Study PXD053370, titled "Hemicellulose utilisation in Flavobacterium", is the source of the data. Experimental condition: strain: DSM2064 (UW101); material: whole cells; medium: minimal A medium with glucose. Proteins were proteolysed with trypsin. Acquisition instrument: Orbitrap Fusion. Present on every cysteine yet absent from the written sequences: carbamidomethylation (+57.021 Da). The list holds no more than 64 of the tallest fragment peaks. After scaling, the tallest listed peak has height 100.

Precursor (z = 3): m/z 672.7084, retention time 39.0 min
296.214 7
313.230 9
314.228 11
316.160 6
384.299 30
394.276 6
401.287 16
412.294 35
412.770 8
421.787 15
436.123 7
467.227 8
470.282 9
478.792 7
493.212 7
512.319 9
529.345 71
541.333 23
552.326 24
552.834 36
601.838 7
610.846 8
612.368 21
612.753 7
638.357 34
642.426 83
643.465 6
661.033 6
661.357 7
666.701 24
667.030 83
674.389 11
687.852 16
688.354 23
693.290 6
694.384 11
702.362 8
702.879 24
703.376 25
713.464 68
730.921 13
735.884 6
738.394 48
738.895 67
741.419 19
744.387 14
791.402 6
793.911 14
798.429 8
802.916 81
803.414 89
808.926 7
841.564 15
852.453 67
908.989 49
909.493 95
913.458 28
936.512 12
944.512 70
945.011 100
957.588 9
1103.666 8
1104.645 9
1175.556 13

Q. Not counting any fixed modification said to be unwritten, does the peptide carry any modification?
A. None to report.

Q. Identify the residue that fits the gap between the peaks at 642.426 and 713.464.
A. Between the peaks lies a gap of 71.038, matching alanine (A), for which the residue mass is 71.037.

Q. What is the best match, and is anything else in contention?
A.
1) KALVEAEGDFDKAIQILR - 0.99

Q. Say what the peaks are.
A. [(384.299, "a4"), (394.276, "b4-H2O"), (401.287, "y3"), (412.294, "b4"), (412.770, "y7-NH3²⁺"), (470.282, "y8-NH3²⁺"), (478.792, "y8²⁺"), (512.319, "y4-NH3"), (529.345, "y4"), (541.333, "b5"), (552.326, "y9²⁺"), (612.368, "b6"), (638.357, "y11²⁺"), (642.426, "y5"), (666.701, "parent-H2O³⁺"), (667.030, "parent-NH3³⁺"), (687.852, "b13²⁺"), (688.354, "b13²⁺+i"), (702.879, "y12²⁺"), (703.376, "y12²⁺+i"), (713.464, "y6"), (735.884, "b14-NH3²⁺"), (738.394, "y13²⁺"), (738.895, "y13²⁺+i"), (741.419, "b7"), (744.387, "b14²⁺"), (793.911, "y14-H2O²⁺"), (798.429, "b8"), (802.916, "y14²⁺"), (803.414, "y14²⁺+i"), (841.564, "y7"), (852.453, "y15²⁺"), (908.989, "y16²⁺"), (909.493, "y16²⁺+i"), (913.458, "b9"), (944.512, "y17²⁺"), (945.011, "y17²⁺+i"), (1103.666, "y9"), (1175.556, "b11")]

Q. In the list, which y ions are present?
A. y3, y4, y5, y6, y7, y8, y9, y11, y12, y13, y14, y15, y16 and y17.

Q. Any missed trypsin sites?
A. Yes; the enzyme missed 2, after K1 and K12.

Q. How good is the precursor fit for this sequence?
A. Calculation gives m/z 672.7090, hence an error of -0.9 ppm.

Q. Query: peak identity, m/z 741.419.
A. Peak m/z 741.419 -> b7: the first 7 residues (KALVEAE), charge 1+.